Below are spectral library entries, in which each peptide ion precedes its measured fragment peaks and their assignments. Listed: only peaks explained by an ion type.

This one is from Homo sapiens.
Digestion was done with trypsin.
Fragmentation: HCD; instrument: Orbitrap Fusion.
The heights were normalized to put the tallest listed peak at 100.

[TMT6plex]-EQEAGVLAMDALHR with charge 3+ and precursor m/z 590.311
157.133, 8% <internal LA-CO>
158.092, 3% <y1-NH3>
175.118, 25% <y1>
185.128, 6% <internal LA>
230.170, 13% <intact tag>
247.075, 3% <internal MD>
295.151, 8% <y2-NH3>
312.177, 11% <y2>
318.112, 5% <internal AMD>
331.216, 3% <a1>
359.211, 6% <b1>
371.681, 3% <y6(2+)>
408.233, 3% <y3-NH3>
425.257, 7% <y3>
479.273, 2% <y4-NH3>
487.272, 12% <b2>
496.298, 32% <y4>
588.318, 8% <a3>
594.291, 3% <y5-NH3>
611.323, 24% <y5>
616.310, 31% <b3>
687.347, 20% <b4>
716.370, 4% <a5>
742.363, 27% <y6>
744.370, 100% <b5>
796.379, 4% <y7-NH3>
813.402, 43% <y7>
843.437, 46% <b6>
926.483, 19% <y8>
956.526, 8% <b7>
1027.565, 3% <b8>
1082.576, 2% <y10>
Posterior probability: 99%